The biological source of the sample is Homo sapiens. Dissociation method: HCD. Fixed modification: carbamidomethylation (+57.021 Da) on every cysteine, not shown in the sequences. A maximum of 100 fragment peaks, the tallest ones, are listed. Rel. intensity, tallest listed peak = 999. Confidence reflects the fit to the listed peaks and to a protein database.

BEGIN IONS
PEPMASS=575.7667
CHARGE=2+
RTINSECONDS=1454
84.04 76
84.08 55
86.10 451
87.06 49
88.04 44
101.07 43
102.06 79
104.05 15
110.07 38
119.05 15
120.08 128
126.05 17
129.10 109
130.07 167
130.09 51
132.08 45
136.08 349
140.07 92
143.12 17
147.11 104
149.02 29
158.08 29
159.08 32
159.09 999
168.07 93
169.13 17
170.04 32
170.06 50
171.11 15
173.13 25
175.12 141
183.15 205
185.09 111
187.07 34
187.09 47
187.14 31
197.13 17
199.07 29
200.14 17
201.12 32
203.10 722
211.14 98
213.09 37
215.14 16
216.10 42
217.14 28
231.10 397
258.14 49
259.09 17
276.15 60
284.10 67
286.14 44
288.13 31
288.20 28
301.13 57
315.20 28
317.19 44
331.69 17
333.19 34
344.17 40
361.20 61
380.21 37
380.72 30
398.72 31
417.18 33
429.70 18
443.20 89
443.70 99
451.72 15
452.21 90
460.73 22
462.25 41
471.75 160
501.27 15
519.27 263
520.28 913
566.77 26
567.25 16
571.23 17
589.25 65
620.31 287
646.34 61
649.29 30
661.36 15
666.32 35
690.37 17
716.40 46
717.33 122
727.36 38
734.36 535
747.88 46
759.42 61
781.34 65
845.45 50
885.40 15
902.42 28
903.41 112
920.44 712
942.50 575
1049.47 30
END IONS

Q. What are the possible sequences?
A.
  TEWNTGTWR (confidence 0.99)

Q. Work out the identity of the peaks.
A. {"84.04": "Imm-E-H2O", "87.06": "Imm-N", "102.06": "Imm-E", "159.08": "internal TG", "159.09": "Imm-W", "175.12": "y1", "203.10": "a2", "213.09": "b2-H2O", "216.10": "internal NT", "231.10": "b2", "288.13": "internal TW", "301.13": "internal WN", "344.17": "y2-NH3", "361.20": "y2", "417.18": "b3", "451.72": "y7-H2O 2+", "452.21": "y7-NH3 2+", "460.73": "y7 2+", "462.25": "y3", "519.27": "y4", "566.77": "parent-H2O 2+", "567.25": "parent-NH3 2+", "620.31": "y5", "717.33": "y6-NH3", "734.36": "y6", "903.41": "y7-NH3", "920.44": "y7", "1049.47": "y8"}

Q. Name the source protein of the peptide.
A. Secretory carrier-associated membrane protein 4 (SCAMP4, Q969E2), residues 188 to 196.

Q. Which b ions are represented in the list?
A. b2 and b3.

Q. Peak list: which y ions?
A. y1, y2, y3, y4, y5, y6, y7 and y8.